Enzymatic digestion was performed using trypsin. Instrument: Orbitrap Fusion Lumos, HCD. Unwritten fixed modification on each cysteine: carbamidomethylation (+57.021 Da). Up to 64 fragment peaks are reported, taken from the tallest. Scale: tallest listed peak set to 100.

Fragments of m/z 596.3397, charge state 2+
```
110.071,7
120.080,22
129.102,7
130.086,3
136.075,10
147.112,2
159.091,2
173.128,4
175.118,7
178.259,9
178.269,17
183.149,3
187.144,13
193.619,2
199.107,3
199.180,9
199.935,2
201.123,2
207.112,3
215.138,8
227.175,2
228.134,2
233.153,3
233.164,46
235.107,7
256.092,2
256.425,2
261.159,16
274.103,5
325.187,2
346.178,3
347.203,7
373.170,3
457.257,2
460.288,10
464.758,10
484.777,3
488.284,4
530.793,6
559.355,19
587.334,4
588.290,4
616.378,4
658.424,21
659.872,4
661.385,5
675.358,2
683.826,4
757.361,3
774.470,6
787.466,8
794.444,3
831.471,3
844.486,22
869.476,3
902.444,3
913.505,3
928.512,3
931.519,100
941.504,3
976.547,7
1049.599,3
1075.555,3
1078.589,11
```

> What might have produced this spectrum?
LFSGEVVLTAR [99%]

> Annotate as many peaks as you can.
y1 175.12 | y3 347.20 | y4 460.29 | y5 559.36 | y6 658.42 | y7 787.47 | y8 844.49 | y9 931.52 | y10 1078.59 | b2 261.16 | y9-18 913.51 | y9-18^2 457.26 | y10-18^2 530.79 | b9-18 928.51 | a2 233.16 | parent-18^2 587.33 | int(FS-28) 207.11 | int(FS) 235.11 | int(SGE-18) 256.09 | int(SGE) 274.10 | int(SGEV) 373.17 | imm F 120.08
Likely interfering peptide: TLMALGSVAVTK/2 at m/z 595.84, with y1 147.11 | b2 215.14 | b3 346.18 | y7 661.39 | y8 774.47 | y10 976.55